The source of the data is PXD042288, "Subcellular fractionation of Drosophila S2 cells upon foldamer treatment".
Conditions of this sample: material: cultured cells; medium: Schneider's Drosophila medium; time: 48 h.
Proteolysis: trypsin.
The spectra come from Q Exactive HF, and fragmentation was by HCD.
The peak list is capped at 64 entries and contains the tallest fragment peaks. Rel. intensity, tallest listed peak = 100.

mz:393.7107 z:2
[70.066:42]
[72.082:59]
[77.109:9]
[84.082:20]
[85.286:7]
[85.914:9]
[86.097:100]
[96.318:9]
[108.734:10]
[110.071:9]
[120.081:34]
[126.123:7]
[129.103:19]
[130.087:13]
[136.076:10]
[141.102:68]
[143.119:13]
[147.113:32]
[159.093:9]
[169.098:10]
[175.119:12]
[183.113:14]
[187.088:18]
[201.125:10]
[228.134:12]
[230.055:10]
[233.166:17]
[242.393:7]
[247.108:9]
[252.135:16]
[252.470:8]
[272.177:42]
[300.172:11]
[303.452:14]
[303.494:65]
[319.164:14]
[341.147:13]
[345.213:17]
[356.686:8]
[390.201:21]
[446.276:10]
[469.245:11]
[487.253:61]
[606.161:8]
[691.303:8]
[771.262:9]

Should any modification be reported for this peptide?
The answer is no.

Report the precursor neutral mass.
The neutral mass is 785.407 Da, from (m/z − 1.00728) × 2.

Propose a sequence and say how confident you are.
1. LWPAGDK (confidence 95%)

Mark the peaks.
y1 +K at 147.113, y3 +GD at 319.164, y4 +A at 390.201, y5 +P at 487.253, b2 +LW at 300.172, y1-H2O at 129.103, y1-NH3 at 130.087, y4-NH3++ at 187.088, y5-H2O at 469.245, a2 at 272.177, internal PA-CO at 141.102, internal PA at 169.098, internal PAGD at 341.147, imm. P at 70.066, imm. K-NH3 at 84.082, imm. L/I at 86.097, imm. W at 159.093

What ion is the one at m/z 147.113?
Peak m/z 147.113 -> y1: the last residue (K), charge 1+.

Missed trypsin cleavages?
None were missed.

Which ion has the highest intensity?
The peak at m/z 86.097 is assigned to imm. L/I, which represents the immonium ion of leucine or isoleucine.